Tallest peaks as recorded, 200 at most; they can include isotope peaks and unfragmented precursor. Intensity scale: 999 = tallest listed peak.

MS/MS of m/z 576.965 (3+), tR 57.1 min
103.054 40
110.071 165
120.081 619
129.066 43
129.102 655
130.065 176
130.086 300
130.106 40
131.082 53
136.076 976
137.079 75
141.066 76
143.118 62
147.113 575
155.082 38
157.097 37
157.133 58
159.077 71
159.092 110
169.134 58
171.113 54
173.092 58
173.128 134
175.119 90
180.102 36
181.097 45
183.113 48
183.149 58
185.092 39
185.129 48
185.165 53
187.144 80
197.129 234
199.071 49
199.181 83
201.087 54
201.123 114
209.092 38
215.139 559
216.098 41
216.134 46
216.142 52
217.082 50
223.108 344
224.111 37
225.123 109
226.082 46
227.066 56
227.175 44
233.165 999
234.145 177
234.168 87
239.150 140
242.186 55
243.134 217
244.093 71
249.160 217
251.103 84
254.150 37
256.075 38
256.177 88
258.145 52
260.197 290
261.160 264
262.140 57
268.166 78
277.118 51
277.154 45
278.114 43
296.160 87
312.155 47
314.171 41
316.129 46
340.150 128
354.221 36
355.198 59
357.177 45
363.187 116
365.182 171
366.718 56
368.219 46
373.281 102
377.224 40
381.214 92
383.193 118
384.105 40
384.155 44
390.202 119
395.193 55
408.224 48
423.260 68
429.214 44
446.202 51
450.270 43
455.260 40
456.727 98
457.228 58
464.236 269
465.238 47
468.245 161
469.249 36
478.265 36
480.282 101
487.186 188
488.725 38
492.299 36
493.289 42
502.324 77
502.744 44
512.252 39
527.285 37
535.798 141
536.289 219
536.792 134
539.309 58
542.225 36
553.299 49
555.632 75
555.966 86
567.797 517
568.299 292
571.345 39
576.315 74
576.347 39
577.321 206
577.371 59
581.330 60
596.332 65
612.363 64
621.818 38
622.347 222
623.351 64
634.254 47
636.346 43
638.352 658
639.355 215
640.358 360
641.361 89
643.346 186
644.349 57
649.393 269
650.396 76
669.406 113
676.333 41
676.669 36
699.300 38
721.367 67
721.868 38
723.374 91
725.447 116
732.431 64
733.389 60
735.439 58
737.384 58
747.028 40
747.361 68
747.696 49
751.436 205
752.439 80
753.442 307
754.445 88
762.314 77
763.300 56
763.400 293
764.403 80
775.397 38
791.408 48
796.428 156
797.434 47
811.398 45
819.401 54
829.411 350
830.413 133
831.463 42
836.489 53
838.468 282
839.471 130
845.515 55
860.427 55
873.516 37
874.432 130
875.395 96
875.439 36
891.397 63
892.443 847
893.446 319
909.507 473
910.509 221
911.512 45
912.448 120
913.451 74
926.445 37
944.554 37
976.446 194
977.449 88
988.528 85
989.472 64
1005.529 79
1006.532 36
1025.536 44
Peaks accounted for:
y1 +K: 147.11
y2 +L: 260.20
y3 +Y: 423.26
y4 +G: 480.28
y5 +Y: 643.35
y7 +GE: 829.41
y8 +M(+15.99): 976.45
y8^2: 488.73
b2 +VR: 256.18
b4 +PW: 539.31
b5 +T: 640.36
b6 +L: 753.44
b6^2: 377.22
y1-H2O: 129.10
y1-NH3: 130.09
y2-H2O: 242.19
y7-H2O: 811.40
y8-CH4SO: 912.45
y8-CH4SO^2: 456.73
y9-CH4SO: 1025.54
b2-NH3: 239.15
b2-NH3^2: 120.08
b5-H2O: 622.35
b6-H2O^2: 368.22
a5: 612.36
a6: 725.45
parent-CH4SO^3: 555.63
YGY internal: 384.16
imm Y: 136.08
imm W: 159.09
y1-H2O isotope: 130.11
imm Y isotope: 137.08
y8-CH4SO^2 isotope: 457.23
parent-CH4SO^3 isotope: 555.97
b5-H2O isotope: 623.35
b5 isotope: 641.36
y5 isotope: 644.35
b6 isotope: 754.45
y7 isotope: 830.41
y8-CH4SO isotope: 913.45
y8 isotope: 977.45
Candidates, best first:
1. VRPWTLM(+15.99)GEYGYLK, 99%
Molecular formula: C81H121N19O21S | Theoretical neutral mass: 1727.8705 Da | Matched intensity: 30% | Bond coverage: 10 of 13 | Observed mass: 1727.873 Da | Residues the ladder does not order: V1-R2, P3-W4, G8-E9
Probable co-eluting peptide: ELASLGLSFSK, 2+, precursor 576.32. Ions: y2 234.15, b2 243.13, b3 314.17, y3 381.21, y4 468.25, y5 581.33, y6 638.35, y7 751.44, y8 838.47, y9 909.51, b10 1005.53

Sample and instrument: Species listed for the study: Sulfurospirillum multivorans and Sulfurospirillum cavolei NBRC 109482. Experimental condition: material: cells; extract: crude extract, short SDS gel cleanup. The peptides come from proteins digested with trypsin. Which instrument and fragmentation? Orbitrap Fusion and HCD.